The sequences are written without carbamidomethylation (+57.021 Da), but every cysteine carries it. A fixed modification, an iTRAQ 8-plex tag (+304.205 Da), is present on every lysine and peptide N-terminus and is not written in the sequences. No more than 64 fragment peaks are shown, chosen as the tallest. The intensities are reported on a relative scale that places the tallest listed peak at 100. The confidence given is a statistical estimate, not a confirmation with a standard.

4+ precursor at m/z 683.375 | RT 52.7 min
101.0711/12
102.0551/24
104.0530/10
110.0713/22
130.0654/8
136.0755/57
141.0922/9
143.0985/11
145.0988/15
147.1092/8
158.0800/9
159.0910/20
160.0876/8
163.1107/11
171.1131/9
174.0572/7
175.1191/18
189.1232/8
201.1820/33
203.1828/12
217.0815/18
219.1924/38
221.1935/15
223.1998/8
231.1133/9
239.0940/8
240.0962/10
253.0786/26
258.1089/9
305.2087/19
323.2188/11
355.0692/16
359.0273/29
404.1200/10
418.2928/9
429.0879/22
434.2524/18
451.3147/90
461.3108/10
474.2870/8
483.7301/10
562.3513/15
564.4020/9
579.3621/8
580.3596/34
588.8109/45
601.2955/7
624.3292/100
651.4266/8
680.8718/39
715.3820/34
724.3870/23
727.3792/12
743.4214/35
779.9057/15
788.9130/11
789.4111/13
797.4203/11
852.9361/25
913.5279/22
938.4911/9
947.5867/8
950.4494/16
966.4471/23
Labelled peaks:
451.3147 → y1 +K
580.3596 → y2 +E
743.4214 → y3 +Y
913.5279 → y5 +GL
461.3108 → b1 +R
588.8109 → b8^2
624.3292 → b9^2 +A
680.8718 → b10^2 +L
724.3870 → b11^2 +S
788.9130 → b12^2 +E
852.9361 → b13^2 +Q
562.3513 → y2-H2O
715.3820 → b11-H2O^2
779.9057 → b12-H2O^2
171.1131 → int(LG)
217.0815 → int(SE)
240.0962 → int(EQ-H2O)
258.1089 → int(EQ)
101.0711 → immonium Q
102.0551 → immonium E
104.0530 → immonium M
136.0755 → immonium Y
789.4111 → b12^2 isotope
Candidate peptides:
1. RPGMLMGEALSEQLGLYEK | 99%
Modified residues: only the fixed ones; Elemental formula: C106[13C]14H200N30[15N]2O35S2; Backbone bonds with an ion: 11 of 18; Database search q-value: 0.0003; Protein: Mannosyl-oligosaccharide glucosidase (C7M84_009249, A0A3R7Q9X2); Position in protein: 356-374; Organism: Penaeus vannamei

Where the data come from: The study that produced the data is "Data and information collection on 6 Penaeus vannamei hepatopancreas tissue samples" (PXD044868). Species sampled: Penaeus vannamei. Conditions of this sample: material: hepatopancreas; treatment: white spot syndrome virus infection; time: 12 h post infection. Enzyme used for proteolysis: trypsin. Note that the instrument was Q Exactive HF.